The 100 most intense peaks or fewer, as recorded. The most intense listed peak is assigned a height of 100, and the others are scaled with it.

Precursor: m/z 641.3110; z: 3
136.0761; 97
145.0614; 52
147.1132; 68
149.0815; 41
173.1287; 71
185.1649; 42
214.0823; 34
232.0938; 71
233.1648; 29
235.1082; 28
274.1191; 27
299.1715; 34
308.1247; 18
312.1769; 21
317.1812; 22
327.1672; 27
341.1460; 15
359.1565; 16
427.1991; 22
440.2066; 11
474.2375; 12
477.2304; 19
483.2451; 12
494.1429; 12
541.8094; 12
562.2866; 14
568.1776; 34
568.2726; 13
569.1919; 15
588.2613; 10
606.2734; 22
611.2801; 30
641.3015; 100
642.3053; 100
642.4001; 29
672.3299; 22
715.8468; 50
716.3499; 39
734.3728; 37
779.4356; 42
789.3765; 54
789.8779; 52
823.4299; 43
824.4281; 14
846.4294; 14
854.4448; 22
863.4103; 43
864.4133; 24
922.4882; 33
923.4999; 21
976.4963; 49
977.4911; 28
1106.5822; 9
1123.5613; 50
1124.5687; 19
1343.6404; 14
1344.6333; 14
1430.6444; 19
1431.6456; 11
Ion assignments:
147.11 y1
477.23 y4
606.27 y5
734.37 y6
863.41 y7
976.50 y8
1123.56 y9
562.29 y9++
1343.64 y11
672.33 y11++
715.85 y12++
789.38 y13++
145.06 b2
232.09 b3
588.26 y5-H2O
214.08 b3-H2O
327.17 b4-H2O
474.24 b5-H2O
235.11 int(FS)
308.12 int(SGY)
136.08 Y immonium
716.35 y12++ isotope
789.88 y13++ isotope
864.41 y7 isotope
977.49 y8 isotope
1124.57 y9 isotope
1344.63 y11 isotope
What it could be:
* SGSIFSGYFLEKENTDK: confident
PTMs: none
Formula: C86H128N20O30
Precursor error: +0.3 ppm
Bond coverage: 12 of 16
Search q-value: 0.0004
Protein's organism: Plasmodium falciparum
Order taken from the database: S1-G2, G7-Y8, N14-D16

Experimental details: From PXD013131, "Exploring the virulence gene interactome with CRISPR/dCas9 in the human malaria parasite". This sample is of Plasmodium falciparum 3D7 origin. Sample conditions: strain: 3D7. Proteolytic enzyme: trypsin. Fragmentation was carried out by HCD, with Q Exactive HF-X as the instrument.